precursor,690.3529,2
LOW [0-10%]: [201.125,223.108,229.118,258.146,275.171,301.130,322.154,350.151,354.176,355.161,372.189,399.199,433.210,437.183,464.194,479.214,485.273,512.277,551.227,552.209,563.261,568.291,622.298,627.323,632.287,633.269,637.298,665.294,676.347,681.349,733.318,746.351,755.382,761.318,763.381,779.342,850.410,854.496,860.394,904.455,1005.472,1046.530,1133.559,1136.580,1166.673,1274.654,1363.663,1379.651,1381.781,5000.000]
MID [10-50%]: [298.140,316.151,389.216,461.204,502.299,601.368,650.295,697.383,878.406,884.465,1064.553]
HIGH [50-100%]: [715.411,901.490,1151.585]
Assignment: DISYWNVINQK - 99%
Modified residues: none | Formula: C63H94N16O19 | Calculated mass: 1378.6881 Da | Mass error: +2.3 ppm | Share of listed intensity explained: 79% | Cleavages seen: 8 of 10 | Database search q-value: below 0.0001 | Measured neutral mass: 1378.691 Da | Residues whose order the peaks leave open: D1-I2, Q10-K11
Ion assignments:
- a2, 201.125
- b2, 229.118
- y2-NH3, 258.146
- y2, 275.171
- b3-H2O, 298.140
- int. WN, 301.130
- b3, 316.151
- int. YW-CO, 322.154
- int. YW, 350.151
- y3-NH3, 372.189
- y3, 389.216
- int. SYW, 437.183
- b4-H2O, 461.204
- int. YWN, 464.194
- b4, 479.214
- y4-NH3, 485.273
- y4, 502.299
- int. SYWN, 551.227
- int. YWNV, 563.261
- y5, 601.368
- a5, 637.298
- b5, 665.294
- parent-H2O++, 681.349
- y6, 715.411
- b6, 779.342
- a7, 850.410
- b7-H2O, 860.394
- b7, 878.406
- y7-NH3, 884.465
- y7, 901.490
- y8, 1064.553
- y9, 1151.585

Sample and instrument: Sampled organism(s): Adineta vaga. Recorded for this sample: material: whole animal soluble protein extract. The proteins were cleaved with trypsin. Tandem mass spectra were obtained on timsTOF Pro.